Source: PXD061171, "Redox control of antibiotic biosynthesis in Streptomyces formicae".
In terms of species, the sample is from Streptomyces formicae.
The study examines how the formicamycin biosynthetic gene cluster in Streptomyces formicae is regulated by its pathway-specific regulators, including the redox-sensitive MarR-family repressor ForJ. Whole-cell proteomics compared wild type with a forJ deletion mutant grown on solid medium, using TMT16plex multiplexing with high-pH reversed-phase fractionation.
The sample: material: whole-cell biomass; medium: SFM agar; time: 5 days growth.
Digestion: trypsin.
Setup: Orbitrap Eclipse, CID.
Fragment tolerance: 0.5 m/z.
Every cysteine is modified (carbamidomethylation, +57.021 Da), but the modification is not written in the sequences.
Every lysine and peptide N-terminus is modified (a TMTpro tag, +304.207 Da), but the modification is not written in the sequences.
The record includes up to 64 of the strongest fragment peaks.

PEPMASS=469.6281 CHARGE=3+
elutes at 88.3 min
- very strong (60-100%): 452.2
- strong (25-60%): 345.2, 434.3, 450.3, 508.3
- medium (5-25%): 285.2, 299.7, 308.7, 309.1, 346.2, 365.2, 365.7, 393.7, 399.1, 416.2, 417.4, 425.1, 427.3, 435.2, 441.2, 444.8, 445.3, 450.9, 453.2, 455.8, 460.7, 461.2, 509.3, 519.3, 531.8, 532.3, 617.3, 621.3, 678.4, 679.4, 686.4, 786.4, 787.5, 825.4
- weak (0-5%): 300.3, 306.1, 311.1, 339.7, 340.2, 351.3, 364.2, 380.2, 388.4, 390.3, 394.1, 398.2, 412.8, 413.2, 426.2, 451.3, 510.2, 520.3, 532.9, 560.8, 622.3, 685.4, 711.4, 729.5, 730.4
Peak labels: 345.2 -> y3; 508.3 -> y4; 621.3 -> y5; 678.4 -> y6; 444.8 -> y8^2; 519.3 -> b2; 729.5 -> b4; 786.4 -> b5; 393.7 -> b5^2; 450.3 -> b6^2; 532.3 -> b7^2; 390.3 -> a1; 509.3 -> y4 isotope; 520.3 -> b2 isotope; 679.4 -> y6 isotope
What it could be:
#1 LTPLGLYGIR	fairly confident, 90%
PTMs: only the fixed ones | Formula: C60[13C]7H112N14[15N]2O16 | Explained intensity: 29% | Observed mass: 1405.862 Da